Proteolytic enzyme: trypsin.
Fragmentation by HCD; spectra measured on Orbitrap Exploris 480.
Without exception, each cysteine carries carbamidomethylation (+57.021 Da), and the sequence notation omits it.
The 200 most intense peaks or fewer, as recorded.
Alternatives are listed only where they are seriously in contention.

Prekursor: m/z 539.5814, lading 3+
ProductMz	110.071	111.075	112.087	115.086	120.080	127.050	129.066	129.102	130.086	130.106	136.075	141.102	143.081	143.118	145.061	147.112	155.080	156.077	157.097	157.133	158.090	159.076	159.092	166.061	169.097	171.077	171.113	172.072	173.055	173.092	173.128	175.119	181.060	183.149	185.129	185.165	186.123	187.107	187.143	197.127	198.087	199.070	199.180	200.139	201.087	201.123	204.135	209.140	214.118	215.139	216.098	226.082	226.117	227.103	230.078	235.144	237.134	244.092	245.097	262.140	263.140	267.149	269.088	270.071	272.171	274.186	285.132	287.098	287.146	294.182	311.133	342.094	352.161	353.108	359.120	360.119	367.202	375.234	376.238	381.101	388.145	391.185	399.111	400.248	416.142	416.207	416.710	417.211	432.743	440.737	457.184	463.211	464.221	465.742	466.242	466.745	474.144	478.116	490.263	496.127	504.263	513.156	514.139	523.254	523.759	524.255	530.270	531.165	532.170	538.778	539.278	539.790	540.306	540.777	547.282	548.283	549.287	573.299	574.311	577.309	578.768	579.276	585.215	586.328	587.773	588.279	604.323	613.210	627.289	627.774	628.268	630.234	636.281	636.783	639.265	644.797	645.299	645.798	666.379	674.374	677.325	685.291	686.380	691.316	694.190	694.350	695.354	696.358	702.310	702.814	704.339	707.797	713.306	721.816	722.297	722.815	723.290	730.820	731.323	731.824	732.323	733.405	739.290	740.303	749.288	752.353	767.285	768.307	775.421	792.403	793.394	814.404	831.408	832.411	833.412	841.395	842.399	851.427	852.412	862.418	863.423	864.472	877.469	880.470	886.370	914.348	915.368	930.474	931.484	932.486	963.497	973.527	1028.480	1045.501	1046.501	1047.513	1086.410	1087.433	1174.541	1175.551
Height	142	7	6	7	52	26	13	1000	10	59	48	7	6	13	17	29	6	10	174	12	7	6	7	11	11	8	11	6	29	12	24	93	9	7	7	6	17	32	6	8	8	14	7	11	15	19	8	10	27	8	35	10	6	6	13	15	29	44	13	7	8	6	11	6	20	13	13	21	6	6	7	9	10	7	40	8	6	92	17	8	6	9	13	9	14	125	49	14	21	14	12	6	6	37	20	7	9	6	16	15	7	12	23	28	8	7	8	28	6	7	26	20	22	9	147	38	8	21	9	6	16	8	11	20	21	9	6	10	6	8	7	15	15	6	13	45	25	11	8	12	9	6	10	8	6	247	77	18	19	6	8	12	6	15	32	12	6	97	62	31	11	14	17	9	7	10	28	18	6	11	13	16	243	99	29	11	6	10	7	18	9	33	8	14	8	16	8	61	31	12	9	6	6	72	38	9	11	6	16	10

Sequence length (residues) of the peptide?
Its length is 15 residues.

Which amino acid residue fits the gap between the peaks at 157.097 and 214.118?
It works out to 57.021, which fits glycine (G) (residue mass 57.021).

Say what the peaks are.
110.071 immonium H, 111.075 immonium H isotope, 112.087 immonium R-NH3, 120.080 immonium F, 129.102 a2, 130.106 a2 isotope, 145.061 int(GD-CO), 157.097 b2, 158.090 y1-NH3, 173.055 int(GD), 173.128 int(TV-CO), 175.119 y1, 186.123 a3, 201.123 int(TV), 209.140 int(VH-CO), 214.118 b3, 216.098 int(NE-CO), 226.082 int(NE-H2O), 230.078 int(DN), 237.134 int(VH), 244.092 int(NE), 245.097 int(NE) isotope, 274.186 y2, 285.132 int(HF), 287.098 int(GDN), 311.133 b4-H2O, 352.161 int(DVH), 359.120 int(DNE), 360.119 int(DNE) isotope, 375.234 y3, 376.238 y3 isotope, 416.142 int(GDNE), 416.207 y7++, 416.710 y7++ isotope, 417.211 y7++ 2nd isotope, 457.184 int(HFGD), 465.742 y8++, 466.242 y8++ isotope, 466.745 y8++ 2nd isotope, 474.144 int(DNED), 490.263 y4, 523.254 y9++, 523.759 y9++ isotope, 524.255 y9++ 2nd isotope, 547.282 y5, 548.283 y5 isotope, 549.287 y5 2nd isotope, 578.768 y10-H2O++, 587.773 y10++, 588.279 y10++ isotope, 636.281 y11-NH3++, 636.783 y11-NH3++ isotope, 644.797 y11++, 645.299 y11++ isotope, 645.798 y11++ 2nd isotope, 677.325 y6-NH3, 694.350 y6, 695.354 y6 isotope, 696.358 y6 2nd isotope, 702.310 y12++, 702.814 y12++ isotope, 721.816 b14++, 730.820 y13++, 731.323 y13++ isotope, 731.824 y13++ 2nd isotope, 732.323 y13++ 3rd isotope, 768.307 b8-H2O, 831.408 y7, 832.411 y7 isotope, 833.412 y7 2nd isotope, 930.474 y8, 931.484 y8 isotope, 932.486 y8 2nd isotope, 1028.480 y9-NH3, 1045.501 y9, 1046.501 y9 isotope, 1047.513 y9 2nd isotope, 1174.541 y10, 1175.551 y10 isotope

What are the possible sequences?
1. GVGDNEDVHFGDTVR | almost certain, 99%